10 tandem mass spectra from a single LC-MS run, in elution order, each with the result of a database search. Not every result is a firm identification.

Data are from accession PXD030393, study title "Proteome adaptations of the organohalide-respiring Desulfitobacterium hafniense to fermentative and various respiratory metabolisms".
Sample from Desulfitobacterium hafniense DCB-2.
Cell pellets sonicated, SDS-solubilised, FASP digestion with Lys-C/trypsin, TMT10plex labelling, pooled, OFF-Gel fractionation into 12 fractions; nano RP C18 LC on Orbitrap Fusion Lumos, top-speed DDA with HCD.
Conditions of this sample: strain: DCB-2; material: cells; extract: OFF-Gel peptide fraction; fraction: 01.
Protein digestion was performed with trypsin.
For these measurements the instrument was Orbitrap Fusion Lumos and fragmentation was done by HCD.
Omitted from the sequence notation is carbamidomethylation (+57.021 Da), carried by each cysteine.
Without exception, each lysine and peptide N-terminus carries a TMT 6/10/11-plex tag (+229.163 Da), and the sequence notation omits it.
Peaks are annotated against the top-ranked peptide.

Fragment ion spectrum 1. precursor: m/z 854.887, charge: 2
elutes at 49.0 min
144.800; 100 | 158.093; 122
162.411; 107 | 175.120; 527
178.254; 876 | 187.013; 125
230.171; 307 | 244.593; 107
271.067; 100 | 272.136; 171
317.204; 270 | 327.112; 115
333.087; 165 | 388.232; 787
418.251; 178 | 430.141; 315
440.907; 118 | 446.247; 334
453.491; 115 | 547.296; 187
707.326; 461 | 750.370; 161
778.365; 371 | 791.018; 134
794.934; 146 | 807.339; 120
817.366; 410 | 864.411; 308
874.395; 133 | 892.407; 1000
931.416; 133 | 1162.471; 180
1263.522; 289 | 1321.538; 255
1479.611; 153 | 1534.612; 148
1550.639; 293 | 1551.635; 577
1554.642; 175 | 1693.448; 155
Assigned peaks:
- 175.120: y1 +R
- 388.232: y3 +VN
- 817.366: y7
- 931.416: y8 +N
- 1162.471: y10 +CA
- 1263.522: y11 +T
- 317.204: b1 +S
- 446.247: b2 +E
- 547.296: b3 +T
- 707.326: b4 +C
- 778.365: b5 +A
- 892.407: b6 +N
- 1321.538: b10
- 158.093: y1-NH3
- 272.136: y2-NH3
- 874.395: b6-H2O
- 418.251: a2
- 750.370: a5
- 864.411: a6
- 333.087: internal-CGD
- 430.141: internal-PCGD
- 230.171: intact tag
Call: SETCANPCGDVNR (confident)
Intensity explained: 66% | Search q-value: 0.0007

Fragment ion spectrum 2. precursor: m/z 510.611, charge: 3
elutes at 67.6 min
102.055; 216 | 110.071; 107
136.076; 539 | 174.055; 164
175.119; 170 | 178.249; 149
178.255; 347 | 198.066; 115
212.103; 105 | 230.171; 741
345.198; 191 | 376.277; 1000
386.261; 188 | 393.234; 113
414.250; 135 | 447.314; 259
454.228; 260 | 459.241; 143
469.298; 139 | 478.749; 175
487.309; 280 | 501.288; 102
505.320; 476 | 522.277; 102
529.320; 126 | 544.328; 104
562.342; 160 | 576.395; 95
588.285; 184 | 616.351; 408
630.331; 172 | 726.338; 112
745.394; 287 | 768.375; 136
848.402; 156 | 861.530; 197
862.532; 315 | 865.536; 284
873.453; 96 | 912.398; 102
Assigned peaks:
- 175.119: y1 +R
- 386.261: b2 +GV
- 501.288: b3 +D
- 630.331: b4 +E
- 102.055: E immonium
- 230.171: intact tag
Call: GVDEVAQNEALR (probable)
Intensity explained: 17% | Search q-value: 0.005

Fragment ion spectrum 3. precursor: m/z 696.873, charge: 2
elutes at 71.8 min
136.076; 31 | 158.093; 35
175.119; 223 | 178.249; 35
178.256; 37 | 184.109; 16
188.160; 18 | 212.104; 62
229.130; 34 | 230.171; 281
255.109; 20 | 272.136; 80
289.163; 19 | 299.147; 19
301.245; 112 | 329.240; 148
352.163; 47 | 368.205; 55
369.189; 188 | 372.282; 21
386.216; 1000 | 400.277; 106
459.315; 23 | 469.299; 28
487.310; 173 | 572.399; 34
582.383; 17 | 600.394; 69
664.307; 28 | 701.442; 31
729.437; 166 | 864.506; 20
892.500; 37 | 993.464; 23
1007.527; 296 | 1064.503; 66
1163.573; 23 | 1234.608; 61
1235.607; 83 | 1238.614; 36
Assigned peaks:
- 175.119: y1 +R
- 289.163: y2 +N
- 386.216: y3 +P
- 664.307: y5 +YD
- 993.464: y8 +SIE
- 1064.503: y9 +A
- 329.240: b1 +V
- 400.277: b2 +A
- 487.310: b3 +S
- 600.394: b4 +I
- 729.437: b5 +E
- 892.500: b6 +Y
- 1007.527: b7 +D
- 158.093: y1-NH3
- 272.136: y2-NH3
- 368.205: y3-H2O
- 369.189: y3-NH3
- 469.299: b3-H2O
- 582.383: b4-H2O
- 301.245: a1
- 372.282: a2
- 459.315: a3
- 572.399: a4
- 701.442: a5
- 864.506: a6
- 184.109: internal-PN-CO
- 212.104: internal-PN
- 136.076: Y immonium
- 230.171: intact tag
Call: VASIEYDPNR (confident)
Intensity explained: 89% | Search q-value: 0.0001

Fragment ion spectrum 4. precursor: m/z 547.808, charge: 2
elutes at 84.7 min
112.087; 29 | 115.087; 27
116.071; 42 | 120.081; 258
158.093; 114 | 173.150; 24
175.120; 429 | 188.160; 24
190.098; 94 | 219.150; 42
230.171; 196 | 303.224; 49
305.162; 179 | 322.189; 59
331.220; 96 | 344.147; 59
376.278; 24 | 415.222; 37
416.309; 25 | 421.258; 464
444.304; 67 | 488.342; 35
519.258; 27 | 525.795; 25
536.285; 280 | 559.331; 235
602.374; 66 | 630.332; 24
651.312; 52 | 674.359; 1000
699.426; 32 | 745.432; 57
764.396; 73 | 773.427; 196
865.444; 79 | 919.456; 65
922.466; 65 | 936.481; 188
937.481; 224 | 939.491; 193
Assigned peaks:
- 175.120: y1 +R
- 322.189: y2 +F
- 421.258: y3 +V
- 536.285: y4 +D
- 651.312: y5 +D
- 764.396: y6 +L
- 331.220: b1 +T
- 444.304: b2 +L
- 559.331: b3 +D
- 674.359: b4 +D
- 773.427: b5 +V
- 158.093: y1-NH3
- 305.162: y2-NH3
- 519.258: y4-NH3
- 303.224: a1
- 416.309: a2
- 745.432: a5
- 344.147: internal-LDD
- 112.087: R-NH3 immonium
- 120.081: F immonium
- 230.171: intact tag
Call: TLDDVFR (confident)
Intensity explained: 75% | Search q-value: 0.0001

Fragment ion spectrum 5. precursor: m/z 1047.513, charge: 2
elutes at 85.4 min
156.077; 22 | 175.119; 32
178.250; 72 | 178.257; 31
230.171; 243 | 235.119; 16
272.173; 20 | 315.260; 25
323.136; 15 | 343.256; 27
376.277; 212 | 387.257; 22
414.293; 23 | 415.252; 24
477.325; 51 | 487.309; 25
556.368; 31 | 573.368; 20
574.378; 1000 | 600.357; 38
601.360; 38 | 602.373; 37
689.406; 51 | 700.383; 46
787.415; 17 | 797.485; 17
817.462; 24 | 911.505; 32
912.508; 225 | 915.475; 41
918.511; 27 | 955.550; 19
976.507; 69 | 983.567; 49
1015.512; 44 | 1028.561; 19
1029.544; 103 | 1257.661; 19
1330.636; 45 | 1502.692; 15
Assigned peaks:
- 175.119: y1 +R
- 415.252: b2 +GQ
- 700.383: b5 +LGD
- 787.415: b6 +S
- 915.475: b7 +Q
- 1028.561: b8 +I
- 1257.661: b10 +TQ
- 1330.636: y11-CH4SO
- 1502.692: y13-CH4SO
- 387.257: a2
- 1015.512: precursor-CH4SO++
- 230.171: intact tag
Call: GQLGDSQITQWEEM[Oxidation]AR (probable)
Intensity explained: 20% | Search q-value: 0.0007

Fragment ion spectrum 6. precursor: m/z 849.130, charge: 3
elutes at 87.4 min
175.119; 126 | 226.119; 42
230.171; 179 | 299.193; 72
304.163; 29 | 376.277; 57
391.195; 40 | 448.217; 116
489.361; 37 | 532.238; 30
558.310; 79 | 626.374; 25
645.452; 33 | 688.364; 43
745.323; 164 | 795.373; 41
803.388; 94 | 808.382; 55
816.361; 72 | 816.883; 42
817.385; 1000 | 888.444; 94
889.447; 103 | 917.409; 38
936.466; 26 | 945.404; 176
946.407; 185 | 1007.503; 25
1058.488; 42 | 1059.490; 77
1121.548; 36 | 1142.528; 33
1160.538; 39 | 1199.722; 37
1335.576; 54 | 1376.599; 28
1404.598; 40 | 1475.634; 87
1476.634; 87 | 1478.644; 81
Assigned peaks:
- 376.277: y1 +K
- 489.361: y2 +L
- 645.452: y4 +GV
- 1199.722: y9
- 558.310: b3 +NVD
- 936.466: b6 +YSQ
- 1007.503: b7 +A
- 1121.548: b8 +N
- 230.171: intact tag
Call: NVDYSQANPQPLENTGVLK (probable)
Intensity explained: 14% | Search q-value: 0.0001

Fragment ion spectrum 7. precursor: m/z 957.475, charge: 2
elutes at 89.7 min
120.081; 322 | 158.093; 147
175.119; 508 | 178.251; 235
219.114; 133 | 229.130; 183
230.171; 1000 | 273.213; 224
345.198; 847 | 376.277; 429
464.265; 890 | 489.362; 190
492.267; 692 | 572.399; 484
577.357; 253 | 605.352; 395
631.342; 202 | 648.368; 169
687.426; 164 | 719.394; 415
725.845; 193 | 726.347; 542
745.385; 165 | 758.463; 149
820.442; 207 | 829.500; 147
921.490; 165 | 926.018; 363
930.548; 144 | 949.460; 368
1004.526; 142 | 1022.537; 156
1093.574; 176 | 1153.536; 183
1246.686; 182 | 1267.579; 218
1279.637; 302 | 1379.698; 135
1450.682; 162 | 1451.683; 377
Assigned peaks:
- 175.119: y1 +R
- 464.265: y4 +AFA
- 648.368: b3 +FRD
- 1450.682: b10
- 725.845: b10++
- 158.093: y1-NH3
- 229.130: y2-NH3
- 631.342: b3-NH3
- 745.385: b4-NH3
- 120.081: F immonium
- 230.171: intact tag
Call: FRDNPEEFADAFAR (possible)

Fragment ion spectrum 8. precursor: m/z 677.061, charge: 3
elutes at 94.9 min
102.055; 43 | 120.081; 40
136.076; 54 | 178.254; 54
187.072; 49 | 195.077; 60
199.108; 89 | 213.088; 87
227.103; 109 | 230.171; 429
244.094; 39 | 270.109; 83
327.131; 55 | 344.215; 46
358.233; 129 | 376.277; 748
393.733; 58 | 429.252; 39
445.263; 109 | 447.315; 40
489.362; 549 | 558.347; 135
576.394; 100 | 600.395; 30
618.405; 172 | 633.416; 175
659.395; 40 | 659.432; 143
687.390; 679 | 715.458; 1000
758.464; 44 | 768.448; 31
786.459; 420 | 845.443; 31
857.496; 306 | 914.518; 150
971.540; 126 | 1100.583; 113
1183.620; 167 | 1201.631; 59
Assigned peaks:
- 376.277: y1 +K
- 489.362: y2 +L
- 618.405: y3 +E
- 715.458: y4 +P
- 358.233: y4++
- 344.215: b1 +N
- 445.263: b2 +T
- 558.347: b3 +L
- 687.390: b4 +E
- 786.459: b5 +V
- 857.496: b6 +A
- 914.518: b7 +G
- 971.540: b8 +G
- 1100.583: b9 +E
- 1201.631: b10 +T
- 600.395: y3-H2O
- 768.448: b5-H2O
- 1183.620: b10-H2O
- 659.395: a4
- 758.464: a5
- 187.072: internal-GE
- 199.108: internal-PE-CO
- 227.103: internal-PE
- 244.094: internal-GGE
- 102.055: E immonium
- 230.171: intact tag
Call: NTLEVAGGETIPELK (confident)
Intensity explained: 85% | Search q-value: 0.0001

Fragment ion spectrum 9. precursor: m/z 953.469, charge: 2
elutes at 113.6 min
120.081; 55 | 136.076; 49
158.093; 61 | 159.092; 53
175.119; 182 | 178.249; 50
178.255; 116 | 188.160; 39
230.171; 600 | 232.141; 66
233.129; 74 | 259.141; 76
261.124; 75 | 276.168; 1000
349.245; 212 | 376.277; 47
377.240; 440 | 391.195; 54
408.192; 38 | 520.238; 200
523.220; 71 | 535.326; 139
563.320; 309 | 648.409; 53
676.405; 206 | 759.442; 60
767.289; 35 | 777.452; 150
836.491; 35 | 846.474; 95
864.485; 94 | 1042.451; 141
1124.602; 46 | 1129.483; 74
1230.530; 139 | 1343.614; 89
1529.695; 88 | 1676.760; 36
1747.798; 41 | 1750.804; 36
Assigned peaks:
- 175.119: y1 +R
- 276.168: y2 +T
- 391.195: y3 +D
- 520.238: y4 +E
- 1042.451: y8
- 1129.483: y9 +S
- 1230.530: y10 +T
- 1343.614: y11 +L
- 1529.695: y12 +W
- 377.240: b1 +F
- 563.320: b2 +W
- 676.405: b3 +L
- 777.452: b4 +T
- 864.485: b5 +S
- 1124.602: b7 +PY
- 158.093: y1-NH3
- 259.141: y2-NH3
- 759.442: b4-H2O
- 846.474: b5-H2O
- 349.245: a1
- 535.326: a2
- 648.409: a3
- 836.491: a5
- 233.129: internal-PY-CO
- 261.124: internal-PY
- 408.192: internal-PYF
- 523.220: internal-PYFD
- 767.289: internal-PYFDED
- 120.081: F immonium
- 136.076: Y immonium
- 159.092: W immonium
- 230.171: intact tag
Call: FWLTSPYFDEDTR (confident)
Intensity explained: 92% | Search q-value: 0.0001

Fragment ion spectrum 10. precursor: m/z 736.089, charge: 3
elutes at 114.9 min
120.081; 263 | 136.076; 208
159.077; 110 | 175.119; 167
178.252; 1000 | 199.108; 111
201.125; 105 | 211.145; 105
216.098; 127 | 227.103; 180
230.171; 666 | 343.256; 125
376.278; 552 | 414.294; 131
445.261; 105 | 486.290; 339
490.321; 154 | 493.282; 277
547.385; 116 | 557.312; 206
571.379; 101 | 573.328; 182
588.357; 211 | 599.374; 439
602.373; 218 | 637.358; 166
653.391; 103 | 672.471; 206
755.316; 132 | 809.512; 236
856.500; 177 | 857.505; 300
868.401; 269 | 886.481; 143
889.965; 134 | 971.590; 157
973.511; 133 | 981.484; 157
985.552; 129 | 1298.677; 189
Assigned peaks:
- 175.119: y1 +R
- 886.481: y7
- 973.511: y8 +S
- 1298.677: y11 +PEV
- 486.290: b3 +AAN
- 599.374: b4 +I
- 809.512: b6 +PL
- 571.379: a4
- 120.081: F immonium
- 230.171: intact tag
Call: AANIPLVPEVSPPQELFR (probable)
Intensity explained: 30% | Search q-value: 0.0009
Likely also present: REELLDQLILCFGSER/3 at m/z 736.40, with y6 755.316, y7 868.401, y8 981.484, b6 985.552